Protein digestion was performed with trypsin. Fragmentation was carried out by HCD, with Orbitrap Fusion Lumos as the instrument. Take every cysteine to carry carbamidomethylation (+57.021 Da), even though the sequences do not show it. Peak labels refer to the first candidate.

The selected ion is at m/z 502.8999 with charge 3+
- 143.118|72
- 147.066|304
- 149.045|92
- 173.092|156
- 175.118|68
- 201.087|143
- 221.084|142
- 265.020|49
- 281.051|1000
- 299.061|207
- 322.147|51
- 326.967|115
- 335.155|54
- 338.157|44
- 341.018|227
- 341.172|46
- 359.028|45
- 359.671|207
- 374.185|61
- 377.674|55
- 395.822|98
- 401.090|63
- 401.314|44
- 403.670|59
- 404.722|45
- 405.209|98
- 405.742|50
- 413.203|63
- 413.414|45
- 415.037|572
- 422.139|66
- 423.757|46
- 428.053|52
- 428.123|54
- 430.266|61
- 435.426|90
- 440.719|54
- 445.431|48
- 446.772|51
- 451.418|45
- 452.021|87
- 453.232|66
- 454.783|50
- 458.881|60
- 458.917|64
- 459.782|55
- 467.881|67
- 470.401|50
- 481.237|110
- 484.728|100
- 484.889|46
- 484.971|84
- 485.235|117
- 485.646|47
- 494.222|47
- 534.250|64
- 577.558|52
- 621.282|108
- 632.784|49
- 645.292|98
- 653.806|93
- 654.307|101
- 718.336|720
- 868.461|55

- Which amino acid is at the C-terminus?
  It is arginine (R).

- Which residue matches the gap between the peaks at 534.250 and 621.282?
  gap=87.032; residue=serine (S); residue mass=87.032

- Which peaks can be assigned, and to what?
  m/z 175.118: y1
m/z 405.209: y3
m/z 534.250: y4
m/z 621.282: y5
m/z 718.336: y6
m/z 359.671: y6 2+
m/z 653.806: y10 2+
m/z 201.087: b2
m/z 645.292: y10-NH3 2+
m/z 322.147: b5-H2O 2+
m/z 173.092: a2
m/z 654.307: y10 2+ 13C

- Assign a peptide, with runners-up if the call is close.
  AEMK[+114.0429]SQPSETER (99%)

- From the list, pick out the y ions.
  y1, y3, y4, y5, y6 and y10.